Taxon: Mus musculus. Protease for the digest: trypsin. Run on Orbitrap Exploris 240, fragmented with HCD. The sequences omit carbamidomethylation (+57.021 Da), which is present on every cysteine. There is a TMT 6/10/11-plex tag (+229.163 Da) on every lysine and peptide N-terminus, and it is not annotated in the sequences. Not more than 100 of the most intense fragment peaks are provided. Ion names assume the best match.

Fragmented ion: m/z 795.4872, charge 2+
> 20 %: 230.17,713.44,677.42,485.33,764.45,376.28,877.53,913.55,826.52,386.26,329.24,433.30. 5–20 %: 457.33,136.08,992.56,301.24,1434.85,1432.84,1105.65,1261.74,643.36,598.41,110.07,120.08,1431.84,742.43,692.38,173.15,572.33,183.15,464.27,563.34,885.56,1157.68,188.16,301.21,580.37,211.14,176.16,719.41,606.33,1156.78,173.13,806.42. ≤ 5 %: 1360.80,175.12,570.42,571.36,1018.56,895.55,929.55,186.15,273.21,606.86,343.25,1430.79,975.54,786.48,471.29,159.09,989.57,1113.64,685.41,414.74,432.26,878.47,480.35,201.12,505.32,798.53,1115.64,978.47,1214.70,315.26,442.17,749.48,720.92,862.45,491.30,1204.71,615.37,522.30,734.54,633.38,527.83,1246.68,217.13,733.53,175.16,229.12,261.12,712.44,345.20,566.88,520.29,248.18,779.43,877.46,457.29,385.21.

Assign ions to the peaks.
y1 +K (376.28); y2 +G (433.30); y3 +F (580.37); y4 +P (677.42); y5 +S (764.45); y6 +L (877.53); y7 +D (992.56); y8 +I (1105.65); y9 +V (1204.71); y10 +G (1261.74); b1 +V (329.24); b2 +G (386.26); b3 +V (485.33); b4 +I (598.41); b5 +D (713.44); b6 +L (826.52); b7 +S (913.55); b9 +PF (1157.68); b10 +G (1214.70); y3-NH3 (563.34); y7-NH3 (975.54); b7-H2O (895.55); a1 (301.24); a3 (457.33); a4 (570.42); a6 (798.53); a7 (885.56); precursor-H2O²⁺ (786.48); internal-LS-CO (173.13); internal-LS (201.12); internal-ID (229.12); internal-GVID (385.21); imm. F (120.08); intact tag (230.17)

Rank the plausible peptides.
VGVIDLSPFGK 99%

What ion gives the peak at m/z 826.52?
mz=826.52; ion=b6; description=the first 6 residues (VGVIDL), charge 1+

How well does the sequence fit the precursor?
theoretical_mz=795.4870; error=+0.3 ppm.

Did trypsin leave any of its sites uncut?
Zero.